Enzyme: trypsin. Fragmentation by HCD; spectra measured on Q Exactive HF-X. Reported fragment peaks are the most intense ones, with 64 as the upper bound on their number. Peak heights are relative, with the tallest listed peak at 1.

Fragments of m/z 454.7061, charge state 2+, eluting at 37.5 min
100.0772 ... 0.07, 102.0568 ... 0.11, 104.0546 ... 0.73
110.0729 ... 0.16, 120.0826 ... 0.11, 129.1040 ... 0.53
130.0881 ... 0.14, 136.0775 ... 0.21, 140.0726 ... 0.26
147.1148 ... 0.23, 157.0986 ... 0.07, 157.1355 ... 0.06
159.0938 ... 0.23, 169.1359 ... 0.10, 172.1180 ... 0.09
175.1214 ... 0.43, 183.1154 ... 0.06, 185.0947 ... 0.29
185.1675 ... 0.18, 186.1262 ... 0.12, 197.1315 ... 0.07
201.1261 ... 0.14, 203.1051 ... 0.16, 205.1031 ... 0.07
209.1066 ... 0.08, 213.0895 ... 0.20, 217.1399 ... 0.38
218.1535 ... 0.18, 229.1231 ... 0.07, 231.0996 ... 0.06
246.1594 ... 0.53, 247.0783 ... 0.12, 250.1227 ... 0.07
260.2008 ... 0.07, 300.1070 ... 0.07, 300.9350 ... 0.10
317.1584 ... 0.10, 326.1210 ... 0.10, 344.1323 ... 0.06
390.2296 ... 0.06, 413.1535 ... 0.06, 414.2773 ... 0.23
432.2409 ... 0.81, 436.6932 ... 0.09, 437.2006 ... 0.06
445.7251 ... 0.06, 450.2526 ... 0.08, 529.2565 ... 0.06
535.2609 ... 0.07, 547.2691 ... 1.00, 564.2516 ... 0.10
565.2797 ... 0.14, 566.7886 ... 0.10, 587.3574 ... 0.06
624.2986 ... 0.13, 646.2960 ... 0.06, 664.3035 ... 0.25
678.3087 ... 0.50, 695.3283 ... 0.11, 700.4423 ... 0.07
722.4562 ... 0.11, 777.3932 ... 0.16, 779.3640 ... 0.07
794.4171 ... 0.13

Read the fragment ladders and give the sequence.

Given a precursor m/z of 454.7061 and a charge of 2+, the neutral mass equals 907.398 Da.

Reading from the C-terminal end, the y series starts at water plus a proton (19.018):
y1 175.1214: +156.1036 = R
y2 246.1594: +71.0380 = A
y3 432.2409: +186.0815 = W
y4 547.2691: +115.0282 = D
y5 678.3087: +131.0396 = M
y6 779.3640: +101.0553 = T
Subtract the last y ion from the whole peptide (MH+): 129.04 = E

The peptide matched here is ETMDWAR; its mass is calculated as 907.386 Da.

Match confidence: secure
Peak annotations:
102.0568 → a1
104.0546 → M immonium
159.0938 → W immonium
175.1214 → y1
203.1051 → a2
213.0895 → b2-H2O
231.0996 → b2
246.1594 → y2
247.0783 → int MD
344.1323 → b3-H2O
432.2409 → y3
529.2565 → y4-H2O
547.2691 → y4
678.3087 → y5
779.3640 → y6